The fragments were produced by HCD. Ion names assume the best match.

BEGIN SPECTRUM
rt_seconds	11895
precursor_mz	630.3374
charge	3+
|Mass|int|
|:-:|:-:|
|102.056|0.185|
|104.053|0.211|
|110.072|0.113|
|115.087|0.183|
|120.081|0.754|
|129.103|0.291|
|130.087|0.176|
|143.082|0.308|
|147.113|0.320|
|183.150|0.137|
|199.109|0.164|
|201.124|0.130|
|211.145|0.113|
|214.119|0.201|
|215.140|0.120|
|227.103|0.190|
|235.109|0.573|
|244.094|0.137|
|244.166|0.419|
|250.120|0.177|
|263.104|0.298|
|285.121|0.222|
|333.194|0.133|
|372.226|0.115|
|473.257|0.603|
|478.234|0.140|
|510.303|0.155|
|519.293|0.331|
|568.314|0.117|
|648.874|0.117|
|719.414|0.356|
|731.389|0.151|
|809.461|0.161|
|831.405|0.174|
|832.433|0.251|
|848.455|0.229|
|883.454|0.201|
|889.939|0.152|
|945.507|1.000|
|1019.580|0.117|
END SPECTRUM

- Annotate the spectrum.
  147.113 -> y1 +K; 244.166 -> y2 +P; 372.226 -> y4 +GA; 519.293 -> y5 +F; 719.414 -> y7 +SI; 848.455 -> y8 +E; 945.507 -> y9 +P; 473.257 -> y9 2+; 143.082 -> b2 +AA; 214.119 -> b3 +A; 831.405 -> b8; 129.103 -> y1-H2O; 130.087 -> y1-NH3; 115.087 -> a2; 183.150 -> int(LP-CO); 199.109 -> int(PE-CO); 201.124 -> int(SI); 211.145 -> int(LP); 227.103 -> int(PE); 244.094 -> int(NE); 102.056 -> imm(E); 120.081 -> imm(F)

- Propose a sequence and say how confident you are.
  * AAAFLNENLPESIFGAPK (prob. 0.99)